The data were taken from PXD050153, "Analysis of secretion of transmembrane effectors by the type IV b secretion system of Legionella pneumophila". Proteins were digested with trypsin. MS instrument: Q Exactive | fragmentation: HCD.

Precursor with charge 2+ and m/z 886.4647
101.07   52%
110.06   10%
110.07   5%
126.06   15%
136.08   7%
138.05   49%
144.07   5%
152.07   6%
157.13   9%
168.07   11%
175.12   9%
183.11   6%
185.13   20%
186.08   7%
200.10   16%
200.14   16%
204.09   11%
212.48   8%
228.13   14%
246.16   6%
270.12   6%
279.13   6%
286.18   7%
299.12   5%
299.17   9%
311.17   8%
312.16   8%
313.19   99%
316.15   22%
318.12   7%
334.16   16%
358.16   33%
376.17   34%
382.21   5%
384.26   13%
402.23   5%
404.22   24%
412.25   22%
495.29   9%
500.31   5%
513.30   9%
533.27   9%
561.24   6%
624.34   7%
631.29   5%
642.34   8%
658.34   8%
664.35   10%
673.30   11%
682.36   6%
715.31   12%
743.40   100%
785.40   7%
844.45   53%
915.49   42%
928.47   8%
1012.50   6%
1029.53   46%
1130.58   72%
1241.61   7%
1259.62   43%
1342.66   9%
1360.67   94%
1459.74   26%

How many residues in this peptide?
The peptide has 17 residues.

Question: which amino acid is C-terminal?
Arginine (R).

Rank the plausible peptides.
LAQVTETNATPLESAAR
Match confidence: 0.99

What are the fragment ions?
ion	m/z
y(1)	175.12
y(2)	246.16
y(4)	404.22
y(5)	533.27
y(8)	844.45
y(9)	915.49
y(11)	1130.58
y(12)	1259.62
y(13)	1360.67
y(14)	1459.74
b(2)	185.13
b(3)	313.19
b(4)	412.25
b(5)	513.30
b(6)	642.34
b(9)	928.47
y(12)-18	1241.61
y(13)-18	1342.66
y(15)-18^2	785.40
b(5)-18	495.29
b(6)-18	624.34
a(2)	157.13
a(4)	384.26
int(AQ)	200.10
int(QV-28)	200.14
int(QV)	228.13
int(AQV)	299.17
imm. Q	101.07

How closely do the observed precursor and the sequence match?
theoretical_mz=886.4629; error=+2.1 ppm.

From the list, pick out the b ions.
b2, b3, b4, b5, b6 and b9.

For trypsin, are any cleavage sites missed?
No site was missed.

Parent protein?
Amino acid permease (JBK99_11195, A0AAN5Q329), residues 267 to 283; the same sequence is also encoded elsewhere (other genes: 4).